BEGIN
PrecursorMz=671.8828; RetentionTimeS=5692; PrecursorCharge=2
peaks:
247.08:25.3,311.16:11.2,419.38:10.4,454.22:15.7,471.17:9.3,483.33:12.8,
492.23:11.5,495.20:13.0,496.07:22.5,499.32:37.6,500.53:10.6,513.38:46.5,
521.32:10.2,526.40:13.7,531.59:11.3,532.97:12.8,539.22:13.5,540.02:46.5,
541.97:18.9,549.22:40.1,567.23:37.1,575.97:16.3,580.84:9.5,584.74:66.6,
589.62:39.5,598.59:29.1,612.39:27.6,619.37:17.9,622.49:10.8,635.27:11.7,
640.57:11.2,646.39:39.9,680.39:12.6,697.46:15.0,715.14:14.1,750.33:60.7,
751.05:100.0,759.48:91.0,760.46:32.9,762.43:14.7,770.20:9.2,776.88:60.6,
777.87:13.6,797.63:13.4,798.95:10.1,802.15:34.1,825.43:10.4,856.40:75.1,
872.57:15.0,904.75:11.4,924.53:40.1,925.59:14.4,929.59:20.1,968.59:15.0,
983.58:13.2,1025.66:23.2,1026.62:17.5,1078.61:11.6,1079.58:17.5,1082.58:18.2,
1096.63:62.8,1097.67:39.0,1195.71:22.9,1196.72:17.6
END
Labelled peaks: 247.08 = y2 +VE, 646.39 = y6, 759.48 = y7 +L, 872.57 = y8 +I, 929.59 = y9 +G, 471.17 = b5, 697.46 = b7 +IL, 825.43 = b8 +K, 924.53 = b9 +V, 1025.66 = b10 +T, 1096.63 = b11 +A, 1195.71 = b12 +V, 454.22 = b5-NH3, 680.39 = b7-NH3, 1078.61 = b11-H2O, 1079.58 = b11-NH3, 513.38 = b10(2+) or y10-H2O(2+), 760.46 = y7+i, 925.59 = b9+i, 1097.67 = b11+i, 1196.72 = b12+i
Shortlist:
* LDANGILKVTAVE - 99%
Modifications: none
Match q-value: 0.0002
From protein: Ribosome-associated molecular chaperone sks2 (sks2, Q10284)
Species: Schizosaccharomyces pombe

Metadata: Species: Schizosaccharomyces pombe OY26. Recorded for this sample: strain: oy26; material: whole cell lysate; extract: in-gel digest with GluC. Peptides were generated by digestion with Glu-C. Fragmentation was carried out by CID, with LTQ Orbitrap Elite as the instrument. The fragment scans are low resolution (about ±0.5 m/z).